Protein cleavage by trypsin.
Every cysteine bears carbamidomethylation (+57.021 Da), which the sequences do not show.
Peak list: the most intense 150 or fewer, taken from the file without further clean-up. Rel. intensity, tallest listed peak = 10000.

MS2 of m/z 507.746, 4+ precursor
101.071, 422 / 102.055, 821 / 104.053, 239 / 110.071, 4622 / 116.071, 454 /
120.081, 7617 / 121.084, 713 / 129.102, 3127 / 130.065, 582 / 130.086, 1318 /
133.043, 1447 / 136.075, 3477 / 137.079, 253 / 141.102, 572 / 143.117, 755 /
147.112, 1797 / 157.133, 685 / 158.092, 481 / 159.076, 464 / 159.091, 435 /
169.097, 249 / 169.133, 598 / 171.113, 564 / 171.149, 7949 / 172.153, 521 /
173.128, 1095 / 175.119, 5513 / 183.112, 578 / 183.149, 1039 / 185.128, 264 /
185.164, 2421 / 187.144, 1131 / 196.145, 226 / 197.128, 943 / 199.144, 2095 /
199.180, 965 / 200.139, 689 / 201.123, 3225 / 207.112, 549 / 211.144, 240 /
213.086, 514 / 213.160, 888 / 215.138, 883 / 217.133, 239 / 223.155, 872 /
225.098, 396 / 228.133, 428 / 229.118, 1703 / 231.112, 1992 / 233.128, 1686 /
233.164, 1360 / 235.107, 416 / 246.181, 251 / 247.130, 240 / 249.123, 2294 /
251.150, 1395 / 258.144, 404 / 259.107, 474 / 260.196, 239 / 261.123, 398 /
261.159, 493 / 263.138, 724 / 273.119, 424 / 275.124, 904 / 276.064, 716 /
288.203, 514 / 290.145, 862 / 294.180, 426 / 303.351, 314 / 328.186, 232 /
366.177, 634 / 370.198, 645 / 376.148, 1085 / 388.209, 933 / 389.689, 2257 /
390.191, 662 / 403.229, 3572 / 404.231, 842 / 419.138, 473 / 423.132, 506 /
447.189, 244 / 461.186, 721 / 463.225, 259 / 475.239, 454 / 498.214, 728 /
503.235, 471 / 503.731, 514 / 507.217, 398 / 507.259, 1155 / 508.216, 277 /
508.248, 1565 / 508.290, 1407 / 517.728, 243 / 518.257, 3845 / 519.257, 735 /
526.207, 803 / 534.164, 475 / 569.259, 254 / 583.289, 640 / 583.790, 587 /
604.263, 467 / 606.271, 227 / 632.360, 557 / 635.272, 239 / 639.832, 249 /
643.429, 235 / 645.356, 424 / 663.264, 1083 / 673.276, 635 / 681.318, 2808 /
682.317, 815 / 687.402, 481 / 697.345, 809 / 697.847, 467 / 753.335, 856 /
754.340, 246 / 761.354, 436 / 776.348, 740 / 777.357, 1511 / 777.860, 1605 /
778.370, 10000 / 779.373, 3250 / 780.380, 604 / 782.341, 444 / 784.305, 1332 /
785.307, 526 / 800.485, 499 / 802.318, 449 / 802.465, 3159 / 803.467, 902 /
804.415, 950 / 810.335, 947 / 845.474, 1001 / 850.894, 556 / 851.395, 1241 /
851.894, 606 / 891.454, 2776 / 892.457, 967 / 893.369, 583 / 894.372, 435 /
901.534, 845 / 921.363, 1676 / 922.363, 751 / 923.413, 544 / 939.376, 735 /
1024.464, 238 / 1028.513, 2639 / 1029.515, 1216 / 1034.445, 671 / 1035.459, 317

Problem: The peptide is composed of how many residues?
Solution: 16 residues long.

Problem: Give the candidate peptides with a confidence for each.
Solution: VVEFCDLHHLPYDLDR
Certainty: 99%

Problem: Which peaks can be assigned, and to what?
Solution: 102.055 (imm. E), 110.071 (imm. H), 120.081 (imm. F), 121.084 (imm. F 13C), 133.043 (imm. C(cam)), 136.075 (imm. Y), 137.079 (imm. Y 13C), 158.092 (y1-NH3), 171.149 (a2), 172.153 (a2 13C), 175.119 (y1), 183.149 (int LP-CO), 199.144 (b2), 201.123 (int VE-CO), 211.144 (int LP), 223.155 (int LH-CO), 229.118 (int VE), 233.128 (int PY-CO), 247.130 (int HH-CO), 251.150 (int LH), 261.123 (int PY), 273.119 (y2-NH3), 275.124 (int HH), 276.064 (int CD), 290.145 (y2), 328.186 (b3), 366.177 (int DLH), 376.148 (int PYD), 388.209 (int LHH), 389.689 (y6^2+), 390.191 (y6^2+ 13C), 403.229 (y3), 404.231 (y3 13C), 423.132 (int FCD), 503.235 (int DLHH), 518.257 (y4), 519.257 (y4 13C), 526.207 (int CDLH), 569.259 (b9^2+), 583.289 (y9^2+), 583.790 (y9^2+ 13C), 604.263 (int PYDLD), 639.832 (y10^2+), 681.318 (y5), 682.317 (y5 13C), 697.345 (y11^2+), 697.847 (y11^2+ 13C), 777.357 (y12^2+), 777.860 (y12^2+ 13C), 778.370 (y6), 779.373 (y6 13C), 780.380 (y6 13C2), 850.894 (y13^2+), 891.454 (y7), 892.457 (y7 13C), 1028.513 (y8), 1029.515 (y8 13C)

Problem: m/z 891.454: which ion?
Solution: Ion y7 is the peak at m/z 891.454: the last 7 residues (LPYDLDR), charge 1+.